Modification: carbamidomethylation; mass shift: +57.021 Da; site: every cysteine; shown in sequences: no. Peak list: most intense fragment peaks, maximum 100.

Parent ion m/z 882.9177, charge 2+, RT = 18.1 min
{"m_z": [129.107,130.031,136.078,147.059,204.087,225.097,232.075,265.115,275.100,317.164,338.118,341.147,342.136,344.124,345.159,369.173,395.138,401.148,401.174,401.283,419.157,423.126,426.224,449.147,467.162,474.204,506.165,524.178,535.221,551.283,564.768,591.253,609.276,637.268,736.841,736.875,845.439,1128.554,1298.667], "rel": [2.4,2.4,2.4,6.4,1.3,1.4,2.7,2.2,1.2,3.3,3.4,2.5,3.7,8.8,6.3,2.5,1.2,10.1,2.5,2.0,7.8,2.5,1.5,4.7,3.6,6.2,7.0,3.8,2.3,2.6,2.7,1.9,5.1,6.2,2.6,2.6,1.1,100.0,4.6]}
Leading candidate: E[Methyl]YCGIPGEADEELLR 40%
What each peak is: 136.078 [imm. Y], 401.283 [y3], 449.147 [b3-H2O], 467.162 [b3], 506.165 [b4-H2O], 524.178 [b4], 609.276 [a5], 637.268 [b5], 845.439 [y7], 1128.554 [y10], 1298.667 [y12]

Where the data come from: Digestion enzyme: trypsin. Note that fragmentation was by HCD.